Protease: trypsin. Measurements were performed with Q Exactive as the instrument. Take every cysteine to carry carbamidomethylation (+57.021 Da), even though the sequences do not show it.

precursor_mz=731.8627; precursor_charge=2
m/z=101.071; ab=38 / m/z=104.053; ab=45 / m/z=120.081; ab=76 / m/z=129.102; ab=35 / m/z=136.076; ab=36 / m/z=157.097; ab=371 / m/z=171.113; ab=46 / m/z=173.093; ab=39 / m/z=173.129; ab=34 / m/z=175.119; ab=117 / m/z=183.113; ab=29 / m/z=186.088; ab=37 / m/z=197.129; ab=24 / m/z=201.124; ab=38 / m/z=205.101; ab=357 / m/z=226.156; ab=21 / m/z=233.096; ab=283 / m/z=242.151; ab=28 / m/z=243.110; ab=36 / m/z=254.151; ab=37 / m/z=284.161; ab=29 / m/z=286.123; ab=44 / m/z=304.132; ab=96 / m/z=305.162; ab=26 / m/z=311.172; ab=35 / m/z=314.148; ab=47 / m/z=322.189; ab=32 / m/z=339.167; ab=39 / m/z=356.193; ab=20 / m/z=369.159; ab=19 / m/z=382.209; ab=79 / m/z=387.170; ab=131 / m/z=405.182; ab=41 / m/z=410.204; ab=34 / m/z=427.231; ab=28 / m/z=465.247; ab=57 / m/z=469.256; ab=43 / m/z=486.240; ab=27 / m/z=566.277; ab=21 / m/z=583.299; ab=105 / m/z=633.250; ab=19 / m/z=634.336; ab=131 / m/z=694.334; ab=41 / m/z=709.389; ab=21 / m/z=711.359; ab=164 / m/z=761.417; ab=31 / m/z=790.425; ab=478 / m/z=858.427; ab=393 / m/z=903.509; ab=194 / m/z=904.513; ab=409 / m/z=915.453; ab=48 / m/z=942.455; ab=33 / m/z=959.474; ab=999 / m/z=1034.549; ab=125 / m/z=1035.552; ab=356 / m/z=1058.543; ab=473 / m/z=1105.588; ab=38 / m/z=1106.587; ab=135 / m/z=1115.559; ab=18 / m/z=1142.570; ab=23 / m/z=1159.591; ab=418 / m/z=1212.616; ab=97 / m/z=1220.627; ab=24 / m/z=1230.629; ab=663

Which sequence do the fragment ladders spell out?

The precursor ion (m/z 731.8627, charge 2+) has a neutral mass of 1461.711 Da.

y ladder, starting at 19.018 for water plus a proton, read from the C-terminus:
y1 175.119: +156.101 = R
y2 322.189: +147.070 = F
y3 469.256: +147.067 = F
y4 583.299: +114.043 = N
y5 711.359: +128.060 = Q
y6 858.427: +147.068 = F
y7 959.474: +101.047 = T
y8 1058.543: +99.069 = V
y9 1159.591: +101.048 = T
y10 1230.629: +71.038 = A
MH+ - last y ion: 232.09 = a gap that fits M + T (order open)

The b series goes from the N-terminus, and its starting value is a proton (1.007):
b2 233.096: +232.089 = a gap that fits M + T (order open)
b3 304.132: +71.036 = A
b4 405.182: +101.050 = T

Partial sequence: [gap 232.089]ATVTFQNFFR.

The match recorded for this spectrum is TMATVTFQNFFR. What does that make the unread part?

TM accounts for the 232.089 gap (calc. 232.088).
The peptide's calculated mass is 1461.707 Da.

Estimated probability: 99%
Peak identities:
101.071 → imm Q
104.053 → imm M
120.081 → imm F
173.093 → int(AT)
173.129 → int(TV-CO)
175.119 → y1+
183.113 → int(TV-H2O)
201.124 → int(TV)
205.101 → a2+
233.096 → b2+
243.110 → int(QN)
286.123 → b3-H2O+
304.132 → b3+
305.162 → y2-NH3+
322.189 → y2+
387.170 → b4-H2O+
405.182 → b4+
469.256 → y3+
486.240 → b5-H2O+
566.277 → y4-NH3+
583.299 → y4+
694.334 → y5-NH3+
711.359 → y5+
858.427 → y6+
942.455 → y7-NH3+
959.474 → y7+
1058.543 → y8+
1142.570 → y9-NH3+
1159.591 → y9+
1212.616 → y10-H2O+
1230.629 → y10+
Likely interfering peptide: LGANAMLGVSMAVAR, charge 2, m/z 730.89; its peaks: b2+ 171.113, b3+ 242.151, b4+ 356.193, b5+ 427.231, y6+ 634.336, y8+ 790.425, y9+ 903.509, y10+ 1034.549, y11+ 1105.588